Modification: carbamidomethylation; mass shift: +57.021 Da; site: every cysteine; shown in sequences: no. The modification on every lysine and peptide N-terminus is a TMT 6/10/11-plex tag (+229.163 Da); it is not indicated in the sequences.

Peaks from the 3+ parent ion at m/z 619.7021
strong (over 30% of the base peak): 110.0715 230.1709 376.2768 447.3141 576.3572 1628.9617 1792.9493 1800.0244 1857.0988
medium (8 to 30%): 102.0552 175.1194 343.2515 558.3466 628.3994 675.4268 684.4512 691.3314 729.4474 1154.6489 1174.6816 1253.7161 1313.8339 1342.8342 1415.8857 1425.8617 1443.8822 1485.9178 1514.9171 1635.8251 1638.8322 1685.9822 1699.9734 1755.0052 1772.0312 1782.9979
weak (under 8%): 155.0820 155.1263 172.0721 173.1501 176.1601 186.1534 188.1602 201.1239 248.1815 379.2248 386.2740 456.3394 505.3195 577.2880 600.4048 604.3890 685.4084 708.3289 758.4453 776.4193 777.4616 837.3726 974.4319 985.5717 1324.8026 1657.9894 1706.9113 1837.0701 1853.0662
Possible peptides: {"EKYSTSVVEK": "probable"}
Backbone bonds with an ion: 4 of 9
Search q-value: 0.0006
Source protein: Rab11 family-interacting protein 5 (RAB11FIP5, Q9BXF6)
Protein positions: 53-62
Taxon: Homo sapiens
Precursor neutral mass: 1856.084 Da
Ions assigned:
* 102.0552 = imm E
* 230.1709 = whole tag
* 376.2768 = y1
* 505.3195 = y2
* 604.3890 = y3
* 1154.6489 = b6
* 1253.7161 = b7
* 1857.0988 = precursor

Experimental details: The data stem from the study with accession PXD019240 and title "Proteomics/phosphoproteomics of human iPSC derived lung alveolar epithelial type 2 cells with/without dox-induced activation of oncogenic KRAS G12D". Taxonomy: Homo sapiens. Sample conditions: strain: iPSC line with NKX2-1 GFP and SFTPC tdTomato reporters; material: iPSC-derived alveolar epithelial type 2 cells; genotype: doxycycline-inducible KRAS G12D in AAVS1; extract: whole proteome; tmt mix: doxycycline vs vehicle. enzyme=trypsin. The instrument used was Q Exactive HF-X. Fragment m/z values are singly charged equivalents where a charge could be assigned, and as recorded otherwise.